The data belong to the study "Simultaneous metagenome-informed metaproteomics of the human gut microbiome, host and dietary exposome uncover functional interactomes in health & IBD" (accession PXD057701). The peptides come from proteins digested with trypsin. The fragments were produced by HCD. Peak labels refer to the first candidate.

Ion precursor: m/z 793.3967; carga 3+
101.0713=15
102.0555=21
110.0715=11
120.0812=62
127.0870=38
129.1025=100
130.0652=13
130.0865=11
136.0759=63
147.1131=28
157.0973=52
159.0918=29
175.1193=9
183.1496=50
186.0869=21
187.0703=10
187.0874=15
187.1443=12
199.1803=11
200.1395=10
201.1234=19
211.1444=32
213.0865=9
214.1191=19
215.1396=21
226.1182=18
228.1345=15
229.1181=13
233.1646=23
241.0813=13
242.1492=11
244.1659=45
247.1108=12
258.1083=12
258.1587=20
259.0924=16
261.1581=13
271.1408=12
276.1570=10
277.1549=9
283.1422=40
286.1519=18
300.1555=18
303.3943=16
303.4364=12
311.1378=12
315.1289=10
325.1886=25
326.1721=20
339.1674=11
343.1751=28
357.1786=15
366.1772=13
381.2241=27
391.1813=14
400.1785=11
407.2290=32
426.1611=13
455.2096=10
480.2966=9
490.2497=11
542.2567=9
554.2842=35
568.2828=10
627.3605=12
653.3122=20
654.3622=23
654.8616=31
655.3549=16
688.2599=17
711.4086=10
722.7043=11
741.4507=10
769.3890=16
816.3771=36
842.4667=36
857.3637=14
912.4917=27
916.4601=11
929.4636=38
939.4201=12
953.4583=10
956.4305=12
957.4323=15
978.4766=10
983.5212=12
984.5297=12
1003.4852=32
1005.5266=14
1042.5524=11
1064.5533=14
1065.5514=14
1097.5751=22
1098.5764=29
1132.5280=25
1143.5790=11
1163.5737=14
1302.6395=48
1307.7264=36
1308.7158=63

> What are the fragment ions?
147.1131 y1, 276.1570 y2, 391.1813 y3, 490.2497 y4, 653.3122 y5, 816.3771 y6, 929.4636 y7, 1042.5524 y8, 1143.5790 y9, 214.1191 b2, 271.1408 b3, 400.1785 b4, 953.4583 b9, 129.1025 y1-H2O, 130.0865 y1-NH3, 187.0874 y3-H2O++, 101.0713 imm(Q), 102.0555 imm(E), 136.0759 imm(Y)

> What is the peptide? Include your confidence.
VNGEPLDLDPGQTLIYYVDEK
Confidence: very strong, 99%
Apparently also in the isolation window: GVEEGQEQVIPINAGDLFVHPK, charge 3, m/z 792.75; its peaks: 157.0973 b2, 244.1659 y2, 381.2241 y3, 480.2966 y4, 627.3605 y5, 857.3637 b8, 912.4917 y8, 956.4305 b9, 1097.5751 y10